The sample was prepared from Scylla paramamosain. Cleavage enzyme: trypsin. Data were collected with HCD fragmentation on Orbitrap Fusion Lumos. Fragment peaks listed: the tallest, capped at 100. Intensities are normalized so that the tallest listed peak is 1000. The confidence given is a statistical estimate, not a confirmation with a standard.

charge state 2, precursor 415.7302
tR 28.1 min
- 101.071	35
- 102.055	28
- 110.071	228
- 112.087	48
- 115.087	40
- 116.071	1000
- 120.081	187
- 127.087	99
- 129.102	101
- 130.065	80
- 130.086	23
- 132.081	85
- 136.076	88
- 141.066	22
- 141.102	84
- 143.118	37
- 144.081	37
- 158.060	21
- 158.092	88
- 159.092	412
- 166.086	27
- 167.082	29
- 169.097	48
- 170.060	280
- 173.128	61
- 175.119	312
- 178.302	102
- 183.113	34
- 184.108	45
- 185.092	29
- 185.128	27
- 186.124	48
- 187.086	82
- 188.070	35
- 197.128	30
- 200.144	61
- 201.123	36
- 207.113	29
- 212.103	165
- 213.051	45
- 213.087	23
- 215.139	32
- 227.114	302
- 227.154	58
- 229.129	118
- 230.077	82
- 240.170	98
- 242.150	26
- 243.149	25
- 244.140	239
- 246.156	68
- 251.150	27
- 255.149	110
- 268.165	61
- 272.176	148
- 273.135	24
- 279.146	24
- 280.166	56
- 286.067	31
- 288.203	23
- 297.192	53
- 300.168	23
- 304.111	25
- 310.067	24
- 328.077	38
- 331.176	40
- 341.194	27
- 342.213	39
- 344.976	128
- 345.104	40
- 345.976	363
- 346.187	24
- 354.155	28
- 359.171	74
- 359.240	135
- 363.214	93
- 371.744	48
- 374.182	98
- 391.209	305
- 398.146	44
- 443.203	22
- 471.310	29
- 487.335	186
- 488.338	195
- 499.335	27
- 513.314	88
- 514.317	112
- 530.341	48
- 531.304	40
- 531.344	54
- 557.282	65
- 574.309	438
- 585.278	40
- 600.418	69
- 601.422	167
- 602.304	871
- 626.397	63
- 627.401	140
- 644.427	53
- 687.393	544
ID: SRFPNIP [80%] or none of these [20%]
Measured neutral mass: 829.446 Da
Fragment annotation: {"y(1)": 116.071, "b(5)": 602.304, "a(5)": 574.309, "b(3)": 391.209, "b(2)-NH3": 227.114, "b(2)": 244.140, "immonium F": 120.081, "b(3)-NH3": 374.182, "a(3)": 363.214, "int. FPN": 359.171, "immonium R-NH3": 112.087, "b(5)-NH3": 585.278}